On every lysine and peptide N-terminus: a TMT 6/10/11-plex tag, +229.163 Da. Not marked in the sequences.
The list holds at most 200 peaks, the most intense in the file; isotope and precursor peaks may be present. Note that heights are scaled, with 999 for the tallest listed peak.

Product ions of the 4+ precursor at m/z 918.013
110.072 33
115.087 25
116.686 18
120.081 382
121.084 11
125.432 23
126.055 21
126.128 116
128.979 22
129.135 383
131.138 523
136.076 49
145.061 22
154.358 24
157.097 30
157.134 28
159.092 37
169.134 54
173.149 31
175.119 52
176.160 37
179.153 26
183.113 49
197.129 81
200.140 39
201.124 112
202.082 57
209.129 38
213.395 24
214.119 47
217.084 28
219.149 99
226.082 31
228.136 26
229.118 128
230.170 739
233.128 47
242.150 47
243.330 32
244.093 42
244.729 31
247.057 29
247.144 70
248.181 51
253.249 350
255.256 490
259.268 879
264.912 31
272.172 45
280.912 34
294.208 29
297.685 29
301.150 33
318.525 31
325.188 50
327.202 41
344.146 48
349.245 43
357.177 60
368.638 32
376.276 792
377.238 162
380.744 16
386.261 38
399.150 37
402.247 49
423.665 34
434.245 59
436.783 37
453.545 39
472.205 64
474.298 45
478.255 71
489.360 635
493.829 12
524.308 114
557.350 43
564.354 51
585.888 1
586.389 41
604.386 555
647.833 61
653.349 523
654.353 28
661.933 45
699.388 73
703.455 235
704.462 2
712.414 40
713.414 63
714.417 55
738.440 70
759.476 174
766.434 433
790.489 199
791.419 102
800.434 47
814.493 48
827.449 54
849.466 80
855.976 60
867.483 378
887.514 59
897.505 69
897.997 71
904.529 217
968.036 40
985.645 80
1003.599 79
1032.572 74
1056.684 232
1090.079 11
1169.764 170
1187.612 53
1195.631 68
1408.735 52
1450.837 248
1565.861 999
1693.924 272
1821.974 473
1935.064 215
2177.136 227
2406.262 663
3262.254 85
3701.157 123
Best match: FFELTPEKN[Deamidated]QQLQDLDLFVNSVDLK
Posterior probability: 50%
Alternatives: FFEITPEKN[Deamidated]QQLQDLDIFVNSVDIK - 50%
Measured neutral mass: 3668.023 Da
Fragment ions under the best match: imm. F = 120.081; imm. F iso1 = 121.084; reporter = 126.128; reporter = 129.135; reporter = 131.138; int. DL-CO = 201.124; int. NS = 202.082; int. VN = 214.119; int. FV-CO = 219.149; int. DL = 229.118; tag ion = 230.170; int. QL = 242.150; int. N[Deamidated]Q = 244.093; int. FV = 247.144; int. VNS = 301.150; int. DLD = 344.146; a1 = 349.245; int. LQD = 357.177; y1 = 376.276; b1 = 377.238; int. QDLD = 472.205; y2 = 489.360; b2 = 524.308; y3 = 604.386; b3 = 653.349; b3 iso1 = 654.353; int. PEKN[Deamidated] = 699.388; y4 = 703.455; y4 iso1 = 704.462; a4 = 738.440; b4 = 766.434; y5 = 790.489; int. PEKN[Deamidated]Q = 827.449; b5-H2O = 849.466; b5 = 867.483; y6 = 904.529; b12++ = 968.036; y7 = 1003.599; b8 = 1450.837; b9 = 1565.861; b10 = 1693.924; b11 = 1821.974; b12 = 1935.064; b16 = 2406.262

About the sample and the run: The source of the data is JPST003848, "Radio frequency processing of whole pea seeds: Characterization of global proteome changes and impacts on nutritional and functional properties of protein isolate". Sample species: Lathyrus oleraceus subsp. oleraceus. Sample details: material: seed protein isolate. Proteins were subjected to digestion with trypsin. The data come from Q Exactive.